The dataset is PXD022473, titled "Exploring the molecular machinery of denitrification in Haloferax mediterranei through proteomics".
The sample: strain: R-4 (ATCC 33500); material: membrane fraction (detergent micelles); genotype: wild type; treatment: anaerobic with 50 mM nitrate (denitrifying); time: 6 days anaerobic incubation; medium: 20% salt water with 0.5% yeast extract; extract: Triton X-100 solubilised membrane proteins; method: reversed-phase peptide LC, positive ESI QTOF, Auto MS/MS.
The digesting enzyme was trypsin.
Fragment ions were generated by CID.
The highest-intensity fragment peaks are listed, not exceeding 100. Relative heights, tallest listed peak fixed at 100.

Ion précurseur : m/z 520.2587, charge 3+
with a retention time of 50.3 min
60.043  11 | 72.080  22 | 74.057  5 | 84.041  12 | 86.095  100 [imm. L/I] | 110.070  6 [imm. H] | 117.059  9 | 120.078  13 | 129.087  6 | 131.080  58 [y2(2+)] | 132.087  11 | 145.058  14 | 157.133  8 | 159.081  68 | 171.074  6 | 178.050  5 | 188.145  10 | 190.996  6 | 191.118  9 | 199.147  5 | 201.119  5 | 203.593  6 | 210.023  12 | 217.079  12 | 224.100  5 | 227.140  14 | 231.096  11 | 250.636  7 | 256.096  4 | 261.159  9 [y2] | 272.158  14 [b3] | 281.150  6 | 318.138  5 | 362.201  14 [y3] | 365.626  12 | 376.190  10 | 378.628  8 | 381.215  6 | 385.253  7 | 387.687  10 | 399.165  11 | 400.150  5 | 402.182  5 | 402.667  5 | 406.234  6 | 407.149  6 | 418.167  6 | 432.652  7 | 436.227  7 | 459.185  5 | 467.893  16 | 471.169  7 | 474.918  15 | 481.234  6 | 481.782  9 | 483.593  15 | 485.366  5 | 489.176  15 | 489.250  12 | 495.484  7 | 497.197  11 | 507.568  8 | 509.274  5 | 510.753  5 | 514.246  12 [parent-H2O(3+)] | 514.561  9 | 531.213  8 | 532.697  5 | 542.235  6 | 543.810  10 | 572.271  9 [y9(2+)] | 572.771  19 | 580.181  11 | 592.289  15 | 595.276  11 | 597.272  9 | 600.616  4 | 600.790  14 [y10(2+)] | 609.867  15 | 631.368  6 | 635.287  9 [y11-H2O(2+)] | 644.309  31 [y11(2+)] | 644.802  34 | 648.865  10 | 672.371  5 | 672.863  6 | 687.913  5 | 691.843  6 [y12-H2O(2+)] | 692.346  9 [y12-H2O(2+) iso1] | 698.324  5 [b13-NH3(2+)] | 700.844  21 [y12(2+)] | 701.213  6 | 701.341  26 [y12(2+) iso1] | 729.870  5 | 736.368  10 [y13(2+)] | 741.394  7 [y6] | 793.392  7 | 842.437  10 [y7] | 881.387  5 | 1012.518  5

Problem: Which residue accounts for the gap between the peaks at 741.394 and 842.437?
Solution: Gap: 101.043 | Match: threonine (T) | Residue mass: 101.048

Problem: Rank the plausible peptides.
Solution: SALSGDWTELHTNK
P(correct): 99%

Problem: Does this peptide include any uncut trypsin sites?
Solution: None present.

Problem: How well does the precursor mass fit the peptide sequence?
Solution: Computed m/z 520.2547, giving +7.6 ppm error.

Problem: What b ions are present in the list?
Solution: b3.

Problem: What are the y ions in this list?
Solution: y2, y3, y6, y7, y9, y10, y11, y12 and y13.